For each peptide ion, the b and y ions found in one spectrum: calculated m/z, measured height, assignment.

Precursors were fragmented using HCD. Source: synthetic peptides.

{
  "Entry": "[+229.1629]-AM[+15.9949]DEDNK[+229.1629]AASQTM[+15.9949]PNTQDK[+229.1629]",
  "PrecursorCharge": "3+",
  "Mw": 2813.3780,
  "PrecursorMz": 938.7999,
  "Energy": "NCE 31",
  "peak_list": [[301.207, 9, "b1"], [376.276, 91, "y1"], [466.256, 18, "y6(2+)"], [491.303, 18, "y2"], [563.270, 27, "b3"], [619.361, 9, "y3"], [639.824, 9, "b7(2+)"], [675.342, 18, "b8(2+)"], [710.861, 27, "b9(2+)"], [720.409, 18, "y4"], [754.377, 18, "b10(2+)"], [807.339, 36, "b5"], [818.406, 27, "b11(2+)"], [868.930, 36, "b12(2+)"], [931.505, 100, "y6"], [942.448, 45, "b13(2+)"], [1004.530, 27, "y14(2+)"], [1078.540, 9, "y7"], [1126.565, 18, "y16(2+)"], [1179.588, 18, "y8"], [1220.062, 18, "b18(2+)"]]
}

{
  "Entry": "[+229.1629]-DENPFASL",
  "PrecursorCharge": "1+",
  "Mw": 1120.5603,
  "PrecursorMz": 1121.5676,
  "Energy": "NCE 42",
  "peak_list": [[132.102, 1, "y1"], [219.134, 5, "y2"], [345.197, 100, "b1"], [474.240, 73, "b2"], [588.283, 66, "b3"], [685.335, 24, "b4"], [832.404, 7, "b5"], [903.441, 2, "b6"]]
}

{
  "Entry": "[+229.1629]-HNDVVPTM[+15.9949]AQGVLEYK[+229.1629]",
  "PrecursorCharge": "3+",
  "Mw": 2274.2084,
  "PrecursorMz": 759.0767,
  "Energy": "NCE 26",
  "peak_list": [[298.653, 4, "b3(2+)"], [348.187, 4, "b4(2+)"], [376.276, 19, "y1"], [397.722, 4, "b5(2+)"], [496.772, 2, "b7(2+)"], [539.339, 31, "y2"], [570.289, 6, "b8(2+)"], [596.299, 8, "b3"], [605.808, 6, "b9(2+)"], [668.382, 37, "y3"], [669.837, 10, "b10(2+)"], [695.367, 15, "b4"], [698.348, 35, "b11(2+)"], [741.397, 17, "y11(2+)"], [747.882, 13, "b12(2+)"], [781.466, 58, "y4"], [794.436, 100, "b5"], [804.424, 4, "b13(2+)"], [868.946, 2, "b14(2+)"], [880.534, 8, "y5"], [937.556, 29, "y6"], [992.536, 4, "b7"], [1065.614, 6, "y7"], [1136.651, 6, "y8"], [1139.572, 4, "b8"], [1210.609, 4, "b9"]]
}

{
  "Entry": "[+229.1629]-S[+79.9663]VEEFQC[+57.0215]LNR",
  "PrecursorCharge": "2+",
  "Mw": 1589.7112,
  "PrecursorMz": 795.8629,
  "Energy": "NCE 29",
  "peak_list": [[175.119, 100, "y1"], [289.162, 26, "y2"], [397.169, 92, "b1"], [402.246, 20, "y3"], [562.277, 36, "y4"], [625.280, 36, "b3"], [690.335, 32, "y5"], [754.322, 57, "b4"], [837.404, 90, "y6"], [901.391, 29, "b5"], [966.446, 74, "y7"], [1029.449, 18, "b6"], [1095.489, 61, "y8"], [1194.557, 69, "y9"], [1302.564, 11, "b8"]]
}

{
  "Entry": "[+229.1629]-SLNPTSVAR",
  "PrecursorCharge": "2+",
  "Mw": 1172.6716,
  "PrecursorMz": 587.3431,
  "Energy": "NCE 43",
  "peak_list": [[175.119, 100, "y1"], [246.156, 10, "y2"], [345.224, 7, "y3"], [430.286, 8, "b2"], [544.329, 5, "b3"], [630.357, 72, "y6"], [829.462, 47, "b6"], [928.530, 6, "b7"]]
}

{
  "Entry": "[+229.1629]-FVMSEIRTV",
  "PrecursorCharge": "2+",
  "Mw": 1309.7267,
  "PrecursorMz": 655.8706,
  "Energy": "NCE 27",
  "peak_list": [[219.134, 11, "y2"], [375.235, 4, "y3"], [377.239, 21, "b1"], [476.307, 16, "b2"], [488.319, 100, "y4"], [546.807, 44, "b7(2+)"], [597.331, 19, "b8(2+)"], [607.348, 29, "b3"], [694.380, 6, "b4"], [823.422, 61, "b5"], [835.434, 10, "y7"], [934.503, 10, "y8"], [936.506, 8, "b6"]]
}

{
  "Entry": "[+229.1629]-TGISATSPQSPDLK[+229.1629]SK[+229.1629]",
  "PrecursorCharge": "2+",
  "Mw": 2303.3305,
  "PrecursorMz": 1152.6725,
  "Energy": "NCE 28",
  "peak_list": [[331.218, 15, "b1"], [376.276, 16, "y1"], [388.239, 18, "b2"], [463.308, 24, "y2"], [501.323, 44, "b3"], [588.355, 33, "b4"], [659.393, 35, "b5"], [729.440, 27, "y9(2+)"], [760.440, 59, "b6"], [772.956, 13, "y10(2+)"], [820.566, 22, "y3"], [823.480, 8, "y11(2+)"], [847.472, 92, "b7"], [858.998, 5, "y12(2+)"], [902.514, 19, "y13(2+)"], [921.522, 21, "b14(2+)"], [933.650, 94, "y4"], [959.057, 5, "y14(2+)"], [965.038, 12, "b15(2+)"], [987.567, 16, "y15(2+)"], [1048.677, 5, "y5"], [1072.584, 27, "b9"], [1145.729, 66, "y6"], [1159.616, 35, "b10"], [1232.761, 35, "y7"], [1360.820, 5, "y8"], [1371.695, 54, "b12"], [1457.873, 100, "y9"], [1484.779, 7, "b13"], [1544.905, 33, "y10"], [1645.953, 22, "y11"], [1716.990, 11, "y12"], [1804.022, 20, "y13"], [1842.037, 6, "b14"], [1974.127, 5, "y15"]]
}

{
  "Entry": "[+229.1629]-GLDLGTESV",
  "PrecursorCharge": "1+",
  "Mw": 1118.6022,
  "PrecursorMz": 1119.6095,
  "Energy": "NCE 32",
  "peak_list": [[287.192, 10, "b1"], [400.276, 15, "b2"], [515.303, 100, "b3"], [628.387, 23, "b4"], [685.408, 18, "b5"], [786.456, 13, "b6"], [915.498, 20, "b7"], [1002.531, 9, "b8"]]
}

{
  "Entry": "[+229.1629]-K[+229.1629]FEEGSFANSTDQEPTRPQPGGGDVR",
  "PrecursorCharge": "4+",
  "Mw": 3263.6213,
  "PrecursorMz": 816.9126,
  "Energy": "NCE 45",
  "peak_list": [[175.119, 39, "y1"], [274.187, 100, "y2"], [294.218, 4, "b1(2+)"], [367.752, 3, "b2(2+)"], [432.273, 9, "b3(2+)"], [496.794, 10, "b4(2+)"], [525.305, 12, "b5(2+)"], [568.821, 21, "b6(2+)"], [587.428, 6, "b1"], [618.826, 4, "y12(2+)"], [642.355, 11, "b7(2+)"], [657.331, 10, "y7"], [677.874, 7, "b8(2+)"], [734.497, 2, "b2"], [734.895, 5, "b9(2+)"], [747.376, 3, "y14(2+)"], [863.539, 3, "b3"], [882.443, 12, "y9"], [886.449, 1, "b12(2+)"], [992.582, 2, "b4"], [1049.603, 2, "b5"], [1136.635, 3, "b6"]]
}

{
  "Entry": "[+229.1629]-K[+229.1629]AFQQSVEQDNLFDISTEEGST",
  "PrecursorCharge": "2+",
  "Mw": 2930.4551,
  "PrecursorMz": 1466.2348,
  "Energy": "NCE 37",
  "peak_list": [[120.066, 2, "y1"], [207.098, 4, "y2"], [393.162, 8, "y4"], [522.204, 1, "y5"], [587.428, 58, "b1"], [623.252, 2, "y6"], [658.465, 33, "b2"], [710.284, 3, "y7"], [805.534, 31, "b3"], [867.465, 100, "b11(2+)"], [924.007, 39, "b12(2+)"], [933.592, 37, "b4"], [997.541, 8, "b13(2+)"], [1055.054, 50, "b14(2+)"], [1061.651, 32, "b5"], [1148.683, 29, "b6"], [1247.751, 23, "b7"], [1376.794, 23, "b8"], [1504.852, 6, "b9"], [1619.879, 6, "b10"], [1733.922, 4, "b11"]]
}

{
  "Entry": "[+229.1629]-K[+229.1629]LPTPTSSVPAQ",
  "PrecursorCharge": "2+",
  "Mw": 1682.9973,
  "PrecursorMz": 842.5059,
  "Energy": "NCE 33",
  "peak_list": [[147.076, 40, "y1"], [218.114, 26, "y2"], [315.166, 100, "y3"], [414.235, 4, "y4"], [548.860, 8, "b6(2+)"], [587.428, 17, "b1"], [592.376, 21, "b7(2+)"], [635.892, 85, "b8(2+)"], [685.426, 49, "b9(2+)"], [700.512, 24, "b2"], [733.953, 2, "b10(2+)"], [769.471, 6, "b11(2+)"], [786.399, 1, "y8"], [898.613, 13, "b4"], [1096.713, 3, "b6"], [1183.745, 2, "b7"], [1270.777, 15, "b8"], [1369.846, 22, "b9"]]
}

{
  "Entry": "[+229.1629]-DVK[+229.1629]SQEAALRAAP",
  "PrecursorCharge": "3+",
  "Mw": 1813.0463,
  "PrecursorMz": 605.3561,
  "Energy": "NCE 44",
  "peak_list": [[116.071, 70, "y1"], [187.108, 18, "y2"], [345.197, 99, "b1"], [401.265, 18, "b3(2+)"], [414.246, 9, "y4"], [444.266, 24, "b2"], [444.781, 12, "b4(2+)"], [507.272, 1, "y10(2+)"], [508.811, 27, "b5(2+)"], [527.330, 4, "y5"], [573.332, 100, "b6(2+)"], [598.367, 8, "y6"], [608.851, 77, "b7(2+)"], [644.369, 65, "b8(2+)"], [669.404, 25, "y7"], [685.901, 6, "y11(2+)"], [700.911, 16, "b9(2+)"], [735.435, 12, "y12(2+)"], [798.447, 9, "y8"], [926.505, 5, "y9"], [1013.537, 13, "y10"], [1216.694, 5, "b7"], [1287.731, 2, "b8"]]
}

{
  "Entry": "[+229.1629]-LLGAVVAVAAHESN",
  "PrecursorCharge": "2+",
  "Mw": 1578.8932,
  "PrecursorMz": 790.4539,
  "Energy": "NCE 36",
  "peak_list": [[133.061, 20, "y1"], [343.254, 45, "b1"], [456.338, 19, "b2"], [486.194, 38, "y4"], [513.360, 13, "b3"], [557.231, 19, "y5"], [584.397, 44, "b4"], [616.390, 41, "b11(2+)"], [628.269, 17, "y6"], [680.911, 44, "b12(2+)"], [683.465, 77, "b5"], [724.427, 36, "b13(2+)"], [853.571, 100, "b7"], [952.639, 50, "b8"], [1023.676, 56, "b9"], [1094.714, 56, "b10"]]
}

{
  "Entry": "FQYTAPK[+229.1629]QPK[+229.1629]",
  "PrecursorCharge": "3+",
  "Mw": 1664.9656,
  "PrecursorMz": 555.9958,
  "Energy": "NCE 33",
  "peak_list": [[237.168, 1, "y2(2+)"], [276.134, 48, "b2"], [376.276, 5, "y1"], [439.198, 5, "b3"], [473.328, 28, "y2"], [479.826, 4, "y4(2+)"], [528.352, 100, "y5(2+)"], [540.245, 2, "b4"], [563.871, 33, "y6(2+)"], [601.387, 3, "y3"], [611.282, 1, "b5"], [614.395, 38, "y7(2+)"], [695.927, 69, "y8(2+)"], [759.956, 2, "y9(2+)"]]
}